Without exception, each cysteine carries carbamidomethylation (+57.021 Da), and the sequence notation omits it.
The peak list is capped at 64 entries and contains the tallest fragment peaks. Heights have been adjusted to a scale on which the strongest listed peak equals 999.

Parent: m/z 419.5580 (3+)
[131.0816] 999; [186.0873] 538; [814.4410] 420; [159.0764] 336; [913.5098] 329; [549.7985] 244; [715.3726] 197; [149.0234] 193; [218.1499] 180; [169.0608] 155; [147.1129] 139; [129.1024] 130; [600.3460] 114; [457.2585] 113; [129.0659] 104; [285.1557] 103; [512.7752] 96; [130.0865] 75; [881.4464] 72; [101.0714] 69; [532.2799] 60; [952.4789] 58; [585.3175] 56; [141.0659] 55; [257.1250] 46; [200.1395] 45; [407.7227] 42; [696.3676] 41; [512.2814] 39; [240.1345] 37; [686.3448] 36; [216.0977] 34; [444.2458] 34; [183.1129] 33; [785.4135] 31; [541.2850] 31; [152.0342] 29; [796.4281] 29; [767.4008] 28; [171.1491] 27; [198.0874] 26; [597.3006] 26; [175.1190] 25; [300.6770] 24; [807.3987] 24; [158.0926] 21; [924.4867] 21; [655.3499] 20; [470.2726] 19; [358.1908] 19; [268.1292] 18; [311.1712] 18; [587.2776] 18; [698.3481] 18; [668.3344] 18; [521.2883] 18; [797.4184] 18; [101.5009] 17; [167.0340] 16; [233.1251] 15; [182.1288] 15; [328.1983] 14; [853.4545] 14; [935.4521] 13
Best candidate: SAGQVVDRPEAK, probability 0.99
Mods: none | Formula: C52H89N17O19 | Calculated monoisotopic mass: 1255.6521 Da | Precursor error: +0.1 ppm | Cleavages seen: 10 of 11 | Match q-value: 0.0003 | Species: Sus scrofa
Matched peaks: 101.0714: Imm-Q, 129.0659: internal-AG, 129.1024: y1-H2O, 130.0865: y1-NH3, 131.0816: a2, 141.0659: b2-H2O, 147.1129: y1, 158.0926: internal-GQ-CO, 159.0764: b2, 186.0873: internal-GQ, 198.0874: b3-H2O, 200.1395: y2-H2O, 216.0977: b3, 218.1499: y2, 257.1250: internal-AGQ, 285.1557: internal-GQV, 300.6770: y5 2+, 358.1908: y6 2+, 407.7227: y7 2+, 444.2458: y4, 457.2585: y8 2+, 470.2726: internal-VVDR, 512.2814: y9-H2O 2+, 512.7752: y9-NH3 2+, 521.2883: y9 2+, 541.2850: y10-NH3 2+, 549.7985: y10 2+, 585.3175: y11 2+, 600.3460: y5, 698.3481: y6-NH3, 715.3726: y6, 796.4281: y7-H2O, 797.4184: y7-NH3, 814.4410: y7, 913.5098: y8

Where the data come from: The sample is from Sus scrofa domesticus. The protease here was trypsin. Instrument and fragmentation method: Q Exactive Plus, HCD.